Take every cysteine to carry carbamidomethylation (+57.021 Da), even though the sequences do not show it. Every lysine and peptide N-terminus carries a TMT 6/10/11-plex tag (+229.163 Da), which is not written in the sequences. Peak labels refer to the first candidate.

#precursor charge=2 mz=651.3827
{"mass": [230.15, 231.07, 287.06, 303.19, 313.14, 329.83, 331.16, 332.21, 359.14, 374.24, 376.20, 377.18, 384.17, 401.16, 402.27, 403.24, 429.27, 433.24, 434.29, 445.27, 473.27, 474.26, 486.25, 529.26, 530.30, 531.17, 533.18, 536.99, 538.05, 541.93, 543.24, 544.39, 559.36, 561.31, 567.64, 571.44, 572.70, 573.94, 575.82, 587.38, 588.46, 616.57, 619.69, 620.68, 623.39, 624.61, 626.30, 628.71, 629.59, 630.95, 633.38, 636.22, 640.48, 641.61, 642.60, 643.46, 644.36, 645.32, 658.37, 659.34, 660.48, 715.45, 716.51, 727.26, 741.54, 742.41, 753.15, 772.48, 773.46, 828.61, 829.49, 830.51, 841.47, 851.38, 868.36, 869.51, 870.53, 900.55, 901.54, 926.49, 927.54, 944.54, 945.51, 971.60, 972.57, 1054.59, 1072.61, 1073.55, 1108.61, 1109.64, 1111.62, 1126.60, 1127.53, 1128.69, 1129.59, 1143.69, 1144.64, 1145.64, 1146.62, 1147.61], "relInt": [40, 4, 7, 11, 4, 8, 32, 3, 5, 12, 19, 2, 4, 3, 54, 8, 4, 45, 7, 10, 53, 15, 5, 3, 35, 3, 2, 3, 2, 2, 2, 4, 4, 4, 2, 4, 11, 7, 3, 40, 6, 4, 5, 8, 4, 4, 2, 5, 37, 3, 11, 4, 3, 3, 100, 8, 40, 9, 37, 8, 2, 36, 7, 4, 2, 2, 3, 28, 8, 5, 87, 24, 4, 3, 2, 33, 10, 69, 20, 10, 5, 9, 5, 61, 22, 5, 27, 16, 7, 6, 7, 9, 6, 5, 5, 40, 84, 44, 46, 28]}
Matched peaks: 376.20 [y1 +K], 433.24 [y2 +G], 561.31 [y3 +Q], 658.37 [y4 +P], 715.45 [y5 +G], 772.48 [y6 +G], 829.49 [y7 +G], 900.55 [y8 +A], 971.60 [y9 +A], 331.16 [b1 +T], 402.27 [b2 +A], 473.27 [b3 +A], 530.30 [b4 +G], 587.38 [b5 +G], 644.36 [b6 +G], 741.54 [b7 +P], 869.51 [b8 +Q], 926.49 [b9 +G], 544.39 [y3-17], 640.48 [y4-18], 384.17 [b2-18], 626.30 [b6-18], 851.38 [b8-18], 303.19 [a1], 374.24 [a2], 445.27 [a3], 559.36 [a5], 841.47 [a8], 642.60 [precursor-18^2], 377.18 [y1+i], 403.24 [b2+i], 434.29 [y2+i], 474.26 [b3+i], 531.17 [b4+i], 588.46 [b5+i], 645.32 [b6+i], 659.34 [y4+i], 716.51 [y5+i], 773.46 [y6+i], 830.51 [y7+i], 870.53 [b8+i], 901.54 [y8+i], 927.54 [b9+i], 972.57 [y9+i]
Best candidate: TAAGGGPQGK (prob. 99%)
Mods: only the fixed ones; Molecular formula: C50[13C]8H98N14[15N]2O17; Theoretical neutral mass: 1300.7505 Da; Error: +0.3 ppm; Explained intensity: 63%; Source protein: Msx2-interacting protein (SPEN, Q96T58); Observed mass: 1300.751 Da; Stretches of unproven order: none

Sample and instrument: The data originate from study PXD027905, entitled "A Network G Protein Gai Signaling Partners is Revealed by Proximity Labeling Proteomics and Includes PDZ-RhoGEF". This sample is of Homo sapiens origin. Enzyme: trypsin. Instrument: Orbitrap Fusion, CID. Fragment m/z values are accurate only to about 0.5.